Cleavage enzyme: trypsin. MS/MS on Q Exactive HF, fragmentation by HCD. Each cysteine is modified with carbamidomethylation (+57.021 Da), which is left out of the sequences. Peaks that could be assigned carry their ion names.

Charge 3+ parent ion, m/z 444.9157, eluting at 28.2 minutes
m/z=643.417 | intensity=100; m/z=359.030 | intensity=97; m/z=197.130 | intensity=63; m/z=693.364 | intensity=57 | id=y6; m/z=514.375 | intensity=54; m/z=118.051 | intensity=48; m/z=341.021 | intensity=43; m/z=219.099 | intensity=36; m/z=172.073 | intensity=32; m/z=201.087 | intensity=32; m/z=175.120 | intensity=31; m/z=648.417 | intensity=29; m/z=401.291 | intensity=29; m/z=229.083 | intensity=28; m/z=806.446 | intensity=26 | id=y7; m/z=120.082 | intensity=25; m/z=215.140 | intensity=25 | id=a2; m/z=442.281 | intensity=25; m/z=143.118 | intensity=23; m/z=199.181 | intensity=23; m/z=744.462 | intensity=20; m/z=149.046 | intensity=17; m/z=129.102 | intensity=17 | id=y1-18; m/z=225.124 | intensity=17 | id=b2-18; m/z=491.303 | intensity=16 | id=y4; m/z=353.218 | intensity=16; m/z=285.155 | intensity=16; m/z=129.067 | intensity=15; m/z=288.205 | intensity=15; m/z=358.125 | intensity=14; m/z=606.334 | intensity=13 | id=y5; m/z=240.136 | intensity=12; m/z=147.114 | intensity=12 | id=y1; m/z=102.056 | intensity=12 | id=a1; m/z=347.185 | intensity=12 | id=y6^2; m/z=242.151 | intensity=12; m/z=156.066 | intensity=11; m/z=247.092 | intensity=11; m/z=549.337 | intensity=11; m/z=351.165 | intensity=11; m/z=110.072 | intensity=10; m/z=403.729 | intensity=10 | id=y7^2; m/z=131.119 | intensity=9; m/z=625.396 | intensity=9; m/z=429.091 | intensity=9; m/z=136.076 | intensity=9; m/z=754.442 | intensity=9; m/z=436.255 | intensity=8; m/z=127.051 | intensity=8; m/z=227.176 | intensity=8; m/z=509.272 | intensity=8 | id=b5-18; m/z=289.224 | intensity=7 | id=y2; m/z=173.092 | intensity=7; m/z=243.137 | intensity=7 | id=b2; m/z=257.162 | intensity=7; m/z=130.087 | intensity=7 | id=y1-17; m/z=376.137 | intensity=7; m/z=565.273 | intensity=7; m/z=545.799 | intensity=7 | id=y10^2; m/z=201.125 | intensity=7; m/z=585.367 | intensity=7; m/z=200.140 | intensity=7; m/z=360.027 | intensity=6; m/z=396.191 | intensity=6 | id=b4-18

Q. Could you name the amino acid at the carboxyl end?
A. Lysine, i.e. K.

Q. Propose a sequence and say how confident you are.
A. {"EIGNIISDAMK(+14.02)K": "fairly high"}

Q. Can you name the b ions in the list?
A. b2.

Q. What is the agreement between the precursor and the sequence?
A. Referenced to the computed m/z of 444.9112, the error is +10.0 ppm.

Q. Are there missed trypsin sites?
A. The peptide contains none.

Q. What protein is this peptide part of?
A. 60 kDa heat shock protein, mitochondrial (HSPD1, P10809), residues 181 to 192.